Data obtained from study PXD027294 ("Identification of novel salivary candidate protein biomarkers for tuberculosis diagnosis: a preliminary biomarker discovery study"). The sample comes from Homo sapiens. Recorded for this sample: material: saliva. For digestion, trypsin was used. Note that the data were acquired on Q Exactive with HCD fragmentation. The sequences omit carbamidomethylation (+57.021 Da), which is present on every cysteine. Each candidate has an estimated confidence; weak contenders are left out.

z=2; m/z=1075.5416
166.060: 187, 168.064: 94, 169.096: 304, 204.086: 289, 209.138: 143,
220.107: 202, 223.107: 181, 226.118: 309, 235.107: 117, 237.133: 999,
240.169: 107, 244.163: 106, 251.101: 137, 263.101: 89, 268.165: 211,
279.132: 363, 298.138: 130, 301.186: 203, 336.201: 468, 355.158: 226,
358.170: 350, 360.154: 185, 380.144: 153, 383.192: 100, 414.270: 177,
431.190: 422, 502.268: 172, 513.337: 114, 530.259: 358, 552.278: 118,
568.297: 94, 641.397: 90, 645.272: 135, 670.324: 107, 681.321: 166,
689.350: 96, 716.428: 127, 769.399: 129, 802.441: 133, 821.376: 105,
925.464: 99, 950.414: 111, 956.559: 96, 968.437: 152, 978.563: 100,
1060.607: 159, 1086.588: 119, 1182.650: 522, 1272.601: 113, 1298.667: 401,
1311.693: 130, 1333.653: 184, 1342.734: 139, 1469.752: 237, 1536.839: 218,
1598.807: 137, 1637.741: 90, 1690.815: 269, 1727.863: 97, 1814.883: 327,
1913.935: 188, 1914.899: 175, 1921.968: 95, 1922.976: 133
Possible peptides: {"VHVSEEGTEPEAMLQVLGPK": "99%"}
Modifications: none | Chemical formula: C93H152N24O32S | Error: -1.8 ppm | Bonds covered: 13 of 19 | Protein: Gelsolin (GSN, P06396) | Order taken from the database: V1-H2, G7-T8, P10-E11, A12-L14, P19-K20
Fragment ions:
166.060: 187 <?>, 168.064: 94 <?>, 169.096: 304 <?>, 204.086: 289 <?>, 209.138: 143 <a2>,
220.107: 202 <?>, 223.107: 181 <?>, 226.118: 309 <?>, 235.107: 117 <?>, 237.133: 999 <b2>,
240.169: 107 <?>, 244.163: 106 <y2>, 251.101: 137 <?>, 263.101: 89 <?>, 268.165: 211 <LGP internal>,
279.132: 363 <?>, 298.138: 130 <PEA internal>, 301.186: 203 <y3>, 336.201: 468 <b3>, 355.158: 226 <?>,
358.170: 350 <?>, 360.154: 185 <?>, 380.144: 153 <?>, 383.192: 100 <?>, 414.270: 177 <y4>,
431.190: 422 <?>, 502.268: 172 <?>, 513.337: 114 <y5>, 530.259: 358 <?>, 552.278: 118 <b5>,
568.297: 94 <?>, 641.397: 90 <y6>, 645.272: 135 <?>, 670.324: 107 <PEAMLQ internal>, 681.321: 166 <b6>,
689.350: 96 <?>, 716.428: 127 <?>, 769.399: 129 <?>, 802.441: 133 <?>, 821.376: 105 <b8-H2O>,
925.464: 99 <b17²⁺>, 950.414: 111 <b9-H2O>, 956.559: 96 <y9>, 968.437: 152 <b9>, 978.563: 100 <?>,
1060.607: 159 <?>, 1086.588: 119 <?>, 1182.650: 522 <y11>, 1272.601: 113 <?>, 1298.667: 401 <?>,
1311.693: 130 <y12>, 1333.653: 184 <?>, 1342.734: 139 <?>, 1469.752: 237 <y14>, 1536.839: 218 <?>,
1598.807: 137 <y15>, 1637.741: 90 <b15>, 1690.815: 269 <?>, 1727.863: 97 <y16>, 1814.883: 327 <y17>,
1913.935: 188 <y18>, 1914.899: 175 <?>, 1921.968: 95 <?>, 1922.976: 133 <?>